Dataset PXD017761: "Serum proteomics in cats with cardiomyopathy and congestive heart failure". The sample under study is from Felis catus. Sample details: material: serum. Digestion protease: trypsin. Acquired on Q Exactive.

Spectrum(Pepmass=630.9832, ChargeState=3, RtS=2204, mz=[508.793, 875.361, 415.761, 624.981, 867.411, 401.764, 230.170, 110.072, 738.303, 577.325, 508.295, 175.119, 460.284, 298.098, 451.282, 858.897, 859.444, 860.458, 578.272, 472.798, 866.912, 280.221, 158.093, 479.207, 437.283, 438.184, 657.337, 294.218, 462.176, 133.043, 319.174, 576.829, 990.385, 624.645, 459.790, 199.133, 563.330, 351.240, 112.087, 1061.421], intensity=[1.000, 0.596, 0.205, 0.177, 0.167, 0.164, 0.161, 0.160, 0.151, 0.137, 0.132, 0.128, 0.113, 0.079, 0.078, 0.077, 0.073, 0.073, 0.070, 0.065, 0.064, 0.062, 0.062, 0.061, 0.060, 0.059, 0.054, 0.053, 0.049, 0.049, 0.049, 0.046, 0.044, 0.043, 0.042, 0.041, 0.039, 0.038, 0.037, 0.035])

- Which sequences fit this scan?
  {"[TMT6plex]-K[TMT6plex]NEAN[Deamidated]HC[Carbamidomethyl]VC[Carbamidomethyl]GSR": "high, 99%"}

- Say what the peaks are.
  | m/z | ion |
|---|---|
| 110.072 | Imm-H |
| 112.087 | Imm-R-NH3 |
| 133.043 | Imm-C(cam) |
| 158.093 | y1-NH3 |
| 175.119 | y1 |
| 230.170 | cleaved tag |
| 294.218 | b1²⁺ |
| 298.098 | int HC[Carbamidomethyl] |
| 319.174 | y3 |
| 351.240 | b2²⁺ |
| 415.761 | b3²⁺ |
| 438.184 | y7²⁺ |
| 451.282 | b4²⁺ |
| 462.176 | y4-NH3 |
| 479.207 | y4 |
| 508.793 | b5²⁺ |
| 577.325 | b6²⁺ |
| 578.272 | y5 |
| 624.981 | prec-H2O³⁺ |
| 657.337 | b7²⁺ |
| 738.303 | y6 |
| 875.361 | y7 |
| 990.385 | y8 |
| 1061.421 | y9 |

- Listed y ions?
  y1, y3, y4, y5, y6, y7, y8 and y9.

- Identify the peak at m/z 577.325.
  At m/z 577.325 the ion is b6²⁺, which denotes the first 6 residues (KNEANH), charge 2+.